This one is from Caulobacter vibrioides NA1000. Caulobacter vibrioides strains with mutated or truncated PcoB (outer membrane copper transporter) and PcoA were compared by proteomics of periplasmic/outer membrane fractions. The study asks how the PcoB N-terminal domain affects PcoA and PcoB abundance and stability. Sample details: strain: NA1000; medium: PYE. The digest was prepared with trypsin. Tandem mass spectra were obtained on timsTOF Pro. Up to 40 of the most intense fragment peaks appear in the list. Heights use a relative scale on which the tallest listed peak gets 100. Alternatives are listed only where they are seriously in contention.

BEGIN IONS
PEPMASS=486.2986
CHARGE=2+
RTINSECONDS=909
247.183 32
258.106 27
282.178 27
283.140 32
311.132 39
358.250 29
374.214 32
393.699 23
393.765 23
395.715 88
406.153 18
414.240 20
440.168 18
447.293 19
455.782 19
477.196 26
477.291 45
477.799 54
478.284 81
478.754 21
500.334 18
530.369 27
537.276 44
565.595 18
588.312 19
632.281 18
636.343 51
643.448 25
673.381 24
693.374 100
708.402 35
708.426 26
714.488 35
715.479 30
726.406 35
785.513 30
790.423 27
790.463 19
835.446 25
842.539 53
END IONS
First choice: EGAAIK(+57.02)VVK (75%)
Neutral mass: 970.583 Da
Fragment annotation:
  530.369 y4
  643.448 y5
  714.488 y6
  785.513 y7
  842.539 y8
  258.106 b3
  726.406 b7
  311.132 b4-H2O
  708.402 b7-H2O
  477.291 p-H2O++